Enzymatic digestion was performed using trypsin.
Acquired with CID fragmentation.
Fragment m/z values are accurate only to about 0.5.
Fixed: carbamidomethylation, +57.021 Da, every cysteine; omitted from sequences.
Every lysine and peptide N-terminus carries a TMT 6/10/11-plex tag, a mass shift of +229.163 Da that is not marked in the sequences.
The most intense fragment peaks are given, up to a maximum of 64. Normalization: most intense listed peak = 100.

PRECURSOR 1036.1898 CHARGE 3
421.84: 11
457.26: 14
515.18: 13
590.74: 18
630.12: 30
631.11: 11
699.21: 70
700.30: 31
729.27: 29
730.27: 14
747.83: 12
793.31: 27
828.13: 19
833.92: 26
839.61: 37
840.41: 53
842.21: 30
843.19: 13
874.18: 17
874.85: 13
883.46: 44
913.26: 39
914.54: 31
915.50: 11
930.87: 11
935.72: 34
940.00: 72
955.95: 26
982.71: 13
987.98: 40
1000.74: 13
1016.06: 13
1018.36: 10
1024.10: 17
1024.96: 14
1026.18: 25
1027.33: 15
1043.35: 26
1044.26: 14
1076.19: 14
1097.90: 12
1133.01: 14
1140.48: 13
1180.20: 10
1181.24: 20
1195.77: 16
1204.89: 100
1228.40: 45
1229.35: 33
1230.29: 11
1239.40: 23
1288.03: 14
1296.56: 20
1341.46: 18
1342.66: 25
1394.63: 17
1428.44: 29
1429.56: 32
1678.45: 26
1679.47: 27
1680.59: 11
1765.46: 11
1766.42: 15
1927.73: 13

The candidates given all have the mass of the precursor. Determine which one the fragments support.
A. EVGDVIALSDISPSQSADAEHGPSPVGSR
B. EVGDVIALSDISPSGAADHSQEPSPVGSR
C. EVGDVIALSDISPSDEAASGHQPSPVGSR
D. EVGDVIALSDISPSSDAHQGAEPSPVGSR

(B)
Matched fragment ions of the b and y series: 22 for A, 28 for B, 25 for C and 25 for D.

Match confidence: almost certain, 99%
Peak identities:
b7++ 457.26
y5 or b3 515.18
y11++ 590.74
b4 630.12
b4 isotope 631.11
y7 699.21
y7 isotope 700.30
b5 729.27
b5 isotope 730.27
y15++ 747.83
y24+++ 793.31
y8 828.13
y17++ 839.61
b6 842.21
b6 isotope 843.19
y18-H2O++ 874.18
y18++ 883.46
b7 913.26
y19-H2O++ 930.87
y19++ 940.00
b8 or y10-NH3 1026.18
y10 1043.35
y10 isotope 1044.26
b20++ 1076.19
y22++ 1097.90
y23++ 1133.01
y11 1180.20
b22++ 1204.89
b10 1228.40
b10 isotope 1229.35
y25++ 1239.40
y26++ or b24++ 1296.56
b11 1341.46
b26++ 1394.63
b12 1428.44
b12 isotope 1429.56
y17 1678.45
y17 isotope 1679.47
y18 1765.46
y18 isotope 1766.42